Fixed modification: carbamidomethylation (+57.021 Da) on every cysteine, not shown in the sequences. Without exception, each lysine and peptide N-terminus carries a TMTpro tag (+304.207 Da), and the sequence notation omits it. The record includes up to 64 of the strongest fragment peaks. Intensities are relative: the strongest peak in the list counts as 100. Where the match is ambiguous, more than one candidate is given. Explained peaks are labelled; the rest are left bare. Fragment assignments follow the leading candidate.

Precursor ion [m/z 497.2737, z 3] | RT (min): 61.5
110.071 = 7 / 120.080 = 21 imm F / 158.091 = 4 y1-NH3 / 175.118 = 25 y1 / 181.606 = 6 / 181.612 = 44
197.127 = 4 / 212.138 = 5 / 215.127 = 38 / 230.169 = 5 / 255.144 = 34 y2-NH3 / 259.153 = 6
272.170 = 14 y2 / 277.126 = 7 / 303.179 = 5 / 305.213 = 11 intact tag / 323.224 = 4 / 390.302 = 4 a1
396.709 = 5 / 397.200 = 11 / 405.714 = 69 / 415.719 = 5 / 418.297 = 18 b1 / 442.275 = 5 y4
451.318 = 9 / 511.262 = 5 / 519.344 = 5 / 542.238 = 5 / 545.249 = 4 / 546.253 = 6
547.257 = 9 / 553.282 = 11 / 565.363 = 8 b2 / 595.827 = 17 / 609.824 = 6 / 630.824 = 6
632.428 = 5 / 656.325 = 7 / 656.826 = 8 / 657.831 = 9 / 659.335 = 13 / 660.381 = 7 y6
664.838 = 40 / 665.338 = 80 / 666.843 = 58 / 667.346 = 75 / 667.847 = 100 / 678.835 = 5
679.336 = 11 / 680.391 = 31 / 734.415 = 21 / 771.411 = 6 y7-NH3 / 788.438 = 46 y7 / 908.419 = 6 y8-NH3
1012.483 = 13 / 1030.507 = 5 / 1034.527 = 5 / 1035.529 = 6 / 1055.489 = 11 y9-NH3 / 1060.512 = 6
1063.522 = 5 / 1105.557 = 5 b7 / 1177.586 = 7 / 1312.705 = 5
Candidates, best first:
* LFDQAFGLPR and a sodium ion in place of a proton (+21.982 Da), position not fixed by the fragments 90%
Measured neutral mass: 1488.799 Da

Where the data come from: The biological source of the sample is Homo sapiens. Sample details: material: Merkel cell carcinoma cells. Proteolysis: trypsin. Mass spectrometer: Orbitrap Eclipse. Fragmentation method: HCD.